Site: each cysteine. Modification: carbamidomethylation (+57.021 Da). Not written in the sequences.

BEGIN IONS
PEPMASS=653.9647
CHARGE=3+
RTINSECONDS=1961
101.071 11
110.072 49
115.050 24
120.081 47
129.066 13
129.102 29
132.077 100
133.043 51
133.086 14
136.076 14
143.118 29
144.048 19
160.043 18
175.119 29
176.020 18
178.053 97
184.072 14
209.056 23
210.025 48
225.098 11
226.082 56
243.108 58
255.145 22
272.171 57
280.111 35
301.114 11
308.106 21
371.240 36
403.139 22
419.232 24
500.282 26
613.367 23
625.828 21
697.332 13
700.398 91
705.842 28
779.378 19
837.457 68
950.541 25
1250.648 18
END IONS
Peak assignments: 101.07 -> Imm-Q; 110.07 -> Imm-H; 120.08 -> Imm-F; 133.04 -> Imm-C(cam); 175.12 -> y1; 225.10 -> b2-H2O; 226.08 -> b2-NH3; 243.11 -> b2; 255.15 -> y2-NH3; 272.17 -> y2; 280.11 -> int. CF-CO; 301.11 -> int. GNE; 308.11 -> int. CF; 371.24 -> y3; 403.14 -> b3; 419.23 -> y7²⁺; 500.28 -> y4; 613.37 -> y5; 625.83 -> y11²⁺; 697.33 -> y12-NH3²⁺; 700.40 -> y6; 705.84 -> y12²⁺; 779.38 -> y13²⁺; 837.46 -> y7; 950.54 -> y8; 1250.65 -> y11
Best candidate: NQCFCGNELHSIEVPR
Match probability: 99%
Alternatives: none in contention
Modified residues: only the fixed ones
Observed mass: 1958.872 Da
Order taken from the database: N1-Q2, G6-E8

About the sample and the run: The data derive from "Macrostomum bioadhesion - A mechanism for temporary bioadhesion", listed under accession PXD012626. The sample was taken from Macrostomum lignano. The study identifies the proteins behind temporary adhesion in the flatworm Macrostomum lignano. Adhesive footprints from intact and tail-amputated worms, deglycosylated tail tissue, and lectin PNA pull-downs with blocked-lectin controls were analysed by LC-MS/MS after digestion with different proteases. Sample details: strain: DV1; material: adhesive footprints. The peptides result from digestion with trypsin. Setup: Q Exactive, HCD.